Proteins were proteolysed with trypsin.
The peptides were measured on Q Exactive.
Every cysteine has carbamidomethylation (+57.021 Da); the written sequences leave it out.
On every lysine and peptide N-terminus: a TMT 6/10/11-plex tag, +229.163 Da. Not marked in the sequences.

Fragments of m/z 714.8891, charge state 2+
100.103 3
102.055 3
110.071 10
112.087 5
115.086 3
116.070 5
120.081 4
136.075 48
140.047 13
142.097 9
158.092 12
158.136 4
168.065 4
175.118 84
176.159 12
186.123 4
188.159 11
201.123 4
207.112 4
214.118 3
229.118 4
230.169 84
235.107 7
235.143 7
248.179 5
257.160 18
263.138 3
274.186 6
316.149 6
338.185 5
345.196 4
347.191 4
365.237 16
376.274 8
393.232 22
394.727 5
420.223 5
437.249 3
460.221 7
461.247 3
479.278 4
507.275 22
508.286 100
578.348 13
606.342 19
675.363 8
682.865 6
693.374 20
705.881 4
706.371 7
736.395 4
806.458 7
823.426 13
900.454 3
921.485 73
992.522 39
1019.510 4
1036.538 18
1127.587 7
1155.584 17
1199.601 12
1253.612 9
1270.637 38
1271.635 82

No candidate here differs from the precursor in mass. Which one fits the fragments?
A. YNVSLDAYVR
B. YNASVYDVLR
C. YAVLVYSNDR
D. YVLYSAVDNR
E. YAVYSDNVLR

Answer: A

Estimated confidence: 99%
Labelled peaks: 175.12 = y1 | 274.19 = y2 | 437.25 = y3 | 508.29 = y4 | 736.40 = y6 | 823.43 = y7 | 1036.54 = y9 | 393.23 = b1 | 507.28 = b2 | 606.34 = b3 | 693.37 = b4 | 806.46 = b5 | 921.49 = b6 | 992.52 = b7 | 1155.58 = b8 | 158.09 = y1-NH3 | 257.16 = y2-NH3 | 420.22 = y3-NH3 | 1019.51 = y9-NH3 | 675.36 = b4-H2O | 365.24 = a1 | 479.28 = a2 | 578.35 = a3 | 1127.59 = a8 | 705.88 = precursor-H2O++ | 706.37 = precursor-NH3++ | 186.12 = internal NV-CO | 201.12 = internal SL | 207.11 = internal AY-CO | 214.12 = internal NV | 229.12 = internal LD | 235.11 = internal AY | 235.14 = internal YV-CO | 263.14 = internal YV | 316.15 = internal SLD | 112.09 = immonium R-NH3 | 136.08 = immonium Y | 230.17 = whole tag